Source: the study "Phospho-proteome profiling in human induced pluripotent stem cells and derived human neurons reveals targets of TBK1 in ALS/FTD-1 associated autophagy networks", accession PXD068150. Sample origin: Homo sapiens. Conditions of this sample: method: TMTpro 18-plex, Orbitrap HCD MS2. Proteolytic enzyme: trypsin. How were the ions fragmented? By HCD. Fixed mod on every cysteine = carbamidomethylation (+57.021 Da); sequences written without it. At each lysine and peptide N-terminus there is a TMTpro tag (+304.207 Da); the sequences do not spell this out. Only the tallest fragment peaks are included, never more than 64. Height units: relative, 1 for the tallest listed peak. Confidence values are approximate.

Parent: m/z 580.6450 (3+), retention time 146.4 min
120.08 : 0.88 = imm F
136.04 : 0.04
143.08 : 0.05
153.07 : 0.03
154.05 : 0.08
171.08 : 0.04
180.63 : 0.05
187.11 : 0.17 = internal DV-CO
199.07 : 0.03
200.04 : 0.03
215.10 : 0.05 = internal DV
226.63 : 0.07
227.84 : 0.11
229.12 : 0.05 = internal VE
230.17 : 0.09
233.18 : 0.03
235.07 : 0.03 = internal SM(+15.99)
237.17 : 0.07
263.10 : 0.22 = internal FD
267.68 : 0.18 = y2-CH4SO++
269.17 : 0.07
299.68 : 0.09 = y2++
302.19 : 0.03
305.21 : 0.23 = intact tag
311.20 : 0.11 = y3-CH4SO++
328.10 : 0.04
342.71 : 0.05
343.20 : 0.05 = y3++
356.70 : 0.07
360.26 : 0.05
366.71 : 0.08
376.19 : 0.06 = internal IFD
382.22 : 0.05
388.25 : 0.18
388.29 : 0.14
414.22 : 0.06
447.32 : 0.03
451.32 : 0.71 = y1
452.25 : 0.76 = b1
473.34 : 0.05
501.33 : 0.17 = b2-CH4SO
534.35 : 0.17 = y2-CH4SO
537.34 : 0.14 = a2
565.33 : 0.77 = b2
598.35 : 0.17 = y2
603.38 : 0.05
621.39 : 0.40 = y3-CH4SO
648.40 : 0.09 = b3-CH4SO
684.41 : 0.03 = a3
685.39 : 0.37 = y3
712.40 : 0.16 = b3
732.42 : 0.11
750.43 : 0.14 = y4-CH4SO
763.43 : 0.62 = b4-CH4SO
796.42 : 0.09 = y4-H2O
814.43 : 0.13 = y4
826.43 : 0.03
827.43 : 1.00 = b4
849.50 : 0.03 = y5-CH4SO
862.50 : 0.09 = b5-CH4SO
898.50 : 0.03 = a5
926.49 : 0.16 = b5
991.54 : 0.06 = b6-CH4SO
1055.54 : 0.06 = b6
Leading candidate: M(+15.99)IFDVESM(+15.99)K [0.99]
Formula: C64[13C]14H128N12[15N]4O23S2
Monoisotopic mass: 1738.9131 Da
Precursor error: +0.1 ppm
Explained intensity: 82%
Bond coverage: 8 of 8
Protein match: Poly [ADP-ribose] polymerase 1 (PARP1, P09874)
Taxon: Homo sapiens